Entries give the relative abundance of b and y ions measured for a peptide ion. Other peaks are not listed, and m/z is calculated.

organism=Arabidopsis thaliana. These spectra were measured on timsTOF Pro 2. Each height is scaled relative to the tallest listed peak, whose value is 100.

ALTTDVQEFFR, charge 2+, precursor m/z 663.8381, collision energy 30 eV
286.18 100 b3
726.36 40 y5
825.43 13 y6
940.45 73 y7
1041.50 44 y8
1142.55 30 y9

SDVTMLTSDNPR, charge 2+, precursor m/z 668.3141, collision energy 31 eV
386.21 47 y3
403.18 60 b4
501.24 65 y4
534.22 96 b5
588.27 41 y5
647.31 60 b6
689.32 52 y6
748.35 35 b7
802.41 100 y7
1034.49 45 y9

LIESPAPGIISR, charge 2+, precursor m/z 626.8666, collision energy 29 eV
227.18 43 b2
356.22 62 b3
375.24 22 y3
443.25 91 b4
545.34 34 y5
611.34 48 b6
642.39 84 y6
713.43 49 y7
810.48 100 y8
878.50 42 b9
897.52 62 y9
1026.56 66 y10
1139.64 56 y11

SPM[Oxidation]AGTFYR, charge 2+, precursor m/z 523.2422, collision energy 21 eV
338.18 70 y2
403.16 44 b4
460.19 61 b5
586.30 15 y4
643.32 100 y5
714.36 75 y6
861.39 59 y7
871.37 45 b8

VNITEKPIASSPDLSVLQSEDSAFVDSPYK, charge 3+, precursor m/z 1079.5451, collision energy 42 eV
310.18 58 y2
407.23 99 y3
494.26 33 y4
557.29 67 b5
609.29 79 y5
685.39 54 b6
708.36 44 y6
776.91 69 b15 2+
826.45 70 b16 2+
855.42 44 y7
882.99 52 b17 2+
886.42 95 y16 2+
926.46 92 y8
966.56 95 b9
1053.59 79 b10
1092.52 47 y20 2+
1112.57 58 b21 2+
1128.52 100 y10
1191.61 98 b23 2+
1257.56 26 y11
1314.67 84 b25 2+
1344.60 36 y12
1372.19 37 b26 2+
1465.79 8 b14
1585.74 16 y14

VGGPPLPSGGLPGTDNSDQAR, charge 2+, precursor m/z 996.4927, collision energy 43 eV
521.31 86 b6
690.32 100 y6
705.39 66 b8
819.44 40 b10
932.52 83 b11
1060.47 74 y10
1187.64 20 b14
1471.68 50 y15

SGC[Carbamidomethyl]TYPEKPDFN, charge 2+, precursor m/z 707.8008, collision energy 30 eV
492.21 64 y4
569.20 90 b5
620.30 53 y5
749.35 23 y6
846.40 100 y7
1009.46 9 y8
1110.51 86 y9
1282.54 44 b11

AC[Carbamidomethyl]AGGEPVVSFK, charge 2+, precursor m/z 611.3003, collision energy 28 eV
303.11 70 b3
381.21 64 y3
546.20 71 b6
676.40 52 y6
841.39 97 b9
862.47 95 y8
919.49 20 y9
990.53 100 y10

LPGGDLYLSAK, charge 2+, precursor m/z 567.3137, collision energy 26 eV
418.27 65 y4
809.44 100 y7
829.45 70 b8
866.46 75 y8
923.48 44 y9
1020.54 68 y10